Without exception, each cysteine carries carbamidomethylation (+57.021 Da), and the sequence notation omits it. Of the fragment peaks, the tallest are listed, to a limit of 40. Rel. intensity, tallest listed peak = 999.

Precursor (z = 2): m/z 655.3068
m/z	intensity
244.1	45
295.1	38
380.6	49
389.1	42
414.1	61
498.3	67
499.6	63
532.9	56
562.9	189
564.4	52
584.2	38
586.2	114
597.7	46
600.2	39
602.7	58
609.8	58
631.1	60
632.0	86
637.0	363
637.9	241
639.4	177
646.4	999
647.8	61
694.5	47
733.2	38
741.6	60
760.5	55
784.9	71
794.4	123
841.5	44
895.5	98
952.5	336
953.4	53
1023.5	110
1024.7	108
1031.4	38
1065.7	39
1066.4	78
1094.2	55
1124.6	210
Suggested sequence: NATAGTTEEM(+15.99)LR
ID confidence: 99%
Molecular formula: C51H88N16O22S; Precursor mass error: +0.8 ppm; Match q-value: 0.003; Neutral mass: 1308.599 Da
Identified fragments: b6-H2O = 498.3, y10++ = 562.9, y4 = 564.4, precursor-H2O++ = 646.4, y6 = 794.4, y7 = 895.5, y8 = 952.5, y8 iso1 = 953.4, y9 = 1023.5, y10 = 1124.6

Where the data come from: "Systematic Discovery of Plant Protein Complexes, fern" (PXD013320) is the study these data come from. Derived from Ceratopteris richardii. Experimental condition: run type: fraction series; material: frond extract; extract: native extract, size exclusion chromatography. Digestion was done with trypsin. Spectrometer: Orbitrap Fusion. Expect fragment mass errors of up to 0.5 m/z.